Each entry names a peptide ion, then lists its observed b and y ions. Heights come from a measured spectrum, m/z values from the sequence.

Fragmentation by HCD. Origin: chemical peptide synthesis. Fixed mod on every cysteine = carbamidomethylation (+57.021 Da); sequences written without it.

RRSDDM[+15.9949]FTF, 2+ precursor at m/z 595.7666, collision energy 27
166.086 = 204 (y1)
258.138 = 273 (b4^2)
267.134 = 320 (y2)
313.210 = 97 (b2)
315.651 = 999 (b5^2)
389.169 = 267 (b6^2)
414.202 = 49 (y3)
462.703 = 215 (b7^2)
513.227 = 574 (b8^2)
515.268 = 587 (b4)
561.238 = 423 (y4)
630.295 = 987 (b5)
676.265 = 114 (y5)

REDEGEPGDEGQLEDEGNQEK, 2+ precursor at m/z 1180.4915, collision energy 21
276.155 = 140 (y2)
286.151 = 184 (b2)
401.178 = 799 (b3)
530.221 = 238 (b4)
575.278 = 194 (y5)
704.321 = 821 (y6)
716.285 = 999 (b6)
819.348 = 181 (y7)
985.386 = 878 (b9)
1107.439 = 264 (b20^2)
1114.428 = 250 (b10)
1375.597 = 751 (y12)
1541.635 = 129 (b14)
1644.698 = 455 (y15)
1656.662 = 451 (b15)
1785.705 = 139 (b16)
1830.762 = 152 (y17)
1959.805 = 182 (y18)

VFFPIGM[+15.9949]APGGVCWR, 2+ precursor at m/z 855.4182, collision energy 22
175.119 = 22 (y1)
247.144 = 121 (b2)
394.213 = 54 (b3)
491.265 = 17 (b4)
521.229 = 24 (y3)
604.349 = 23 (b5)
658.816 = 999 (y12^2)
732.350 = 555 (y13^2)
805.884 = 14 (y14^2)
808.406 = 39 (b7)
831.393 = 147 (y7)
879.443 = 79 (b8)
902.430 = 61 (y8)
1049.466 = 41 (y9)
1106.487 = 123 (y10)
1219.571 = 22 (y11)
1316.624 = 176 (y12)
1463.692 = 40 (y13)

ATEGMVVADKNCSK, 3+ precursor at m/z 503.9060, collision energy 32
147.113 = 173 (y1)
173.092 = 395 (b2)
234.145 = 55 (y2)
376.174 = 66 (y6^2)
394.175 = 113 (y3)
411.692 = 226 (y7^2)
461.227 = 355 (y8^2)
508.218 = 184 (y4)
510.761 = 408 (y9^2)
576.281 = 173 (y10^2)
604.792 = 920 (y11^2)
636.313 = 278 (y5)
669.313 = 681 (y12^2)
719.837 = 224 (y13^2)
751.340 = 372 (y6)
822.377 = 999 (y7)
921.446 = 845 (y8)
1020.514 = 288 (y9)
1208.576 = 40 (y11)

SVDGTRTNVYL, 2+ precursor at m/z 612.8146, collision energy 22
132.102 = 77 (y1)
187.108 = 176 (b2)
295.165 = 656 (y2)
302.135 = 50 (b3)
359.156 = 8 (b4)
394.234 = 19 (y3)
416.201 = 43 (b8^2)
460.204 = 6 (b5)
465.736 = 264 (b9^2)
508.277 = 5 (y4)
519.764 = 27 (y9^2)
547.267 = 336 (b10^2)
569.299 = 9 (y10^2)
609.324 = 10 (y5)
616.305 = 26 (b6)
717.353 = 15 (b7)
765.425 = 24 (y6)
831.396 = 78 (b8)
866.473 = 19 (y7)
923.495 = 70 (y8)
930.464 = 999 (b9)
1038.521 = 349 (y9)
1093.527 = 134 (b10)

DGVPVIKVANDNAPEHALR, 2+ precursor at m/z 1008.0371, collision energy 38
175.119 = 687 (y1)
272.124 = 363 (b3)
288.203 = 112 (y2)
359.240 = 73 (y3)
369.177 = 384 (b4)
468.245 = 198 (b5)
496.299 = 540 (y4)
581.329 = 50 (b6)
717.876 = 168 (y13^2)
722.394 = 432 (y6)
774.418 = 60 (y14^2)
793.432 = 222 (y7)
808.493 = 46 (b8)
872.479 = 132 (y16^2)
907.474 = 811 (y8)
1022.501 = 249 (y9)
1136.544 = 368 (y10)
1207.581 = 999 (y11)
1306.650 = 822 (y12)
1434.745 = 523 (y13)
1547.829 = 124 (y14)

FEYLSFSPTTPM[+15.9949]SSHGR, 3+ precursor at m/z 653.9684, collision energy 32
175.119 = 18 (y1)
232.140 = 64 (y2)
277.118 = 999 (b2)
345.653 = 12 (y6^2)
394.179 = 345 (y7^2)
440.182 = 346 (b3)
444.703 = 127 (y8^2)
456.231 = 34 (y4)
495.227 = 35 (y9^2)
543.263 = 105 (y5)
543.753 = 772 (y10^2)
553.266 = 30 (b4)
587.269 = 386 (y11^2)
640.298 = 17 (b5)
660.804 = 64 (y12^2)
690.299 = 35 (y6)
704.320 = 173 (y13^2)
760.862 = 58 (y14^2)
787.352 = 654 (y7)
787.366 = 654 (b6)
842.393 = 54 (y15^2)
874.398 = 10 (b7)
888.399 = 137 (y8)
906.915 = 4 (y16^2)
971.451 = 8 (b8)
989.447 = 86 (y9)
1086.500 = 325 (y10)
1173.532 = 92 (y11)
1173.546 = 92 (b10)
1320.600 = 21 (y12)
1407.632 = 29 (y13)

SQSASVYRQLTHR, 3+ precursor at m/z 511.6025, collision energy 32
175.119 = 63 (y1)
216.098 = 127 (b2)
303.130 = 16 (b3)
312.178 = 6 (y2)
405.738 = 6 (y6^2)
413.226 = 17 (y3)
440.220 = 3 (b8^2)
461.199 = 3 (b5)
487.270 = 38 (y7^2)
526.310 = 11 (y4)
536.804 = 31 (y8^2)
580.320 = 145 (y9^2)
615.839 = 182 (y10^2)
654.368 = 14 (y5)
659.355 = 999 (y11^2)

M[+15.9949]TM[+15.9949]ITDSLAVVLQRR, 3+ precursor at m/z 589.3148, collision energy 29
175.119 = 45 (y1)
249.090 = 154 (b2)
336.219 = 6 (y5^2)
385.753 = 4 (y6^2)
396.126 = 82 (b3)
421.272 = 16 (y7^2)
477.814 = 16 (y8^2)
509.210 = 19 (b4)
521.330 = 191 (y9^2)
578.844 = 245 (y10^2)
610.258 = 5 (b5)
629.367 = 999 (y11^2)
685.909 = 772 (y12^2)
759.427 = 564 (y13^2)
809.951 = 161 (y14^2)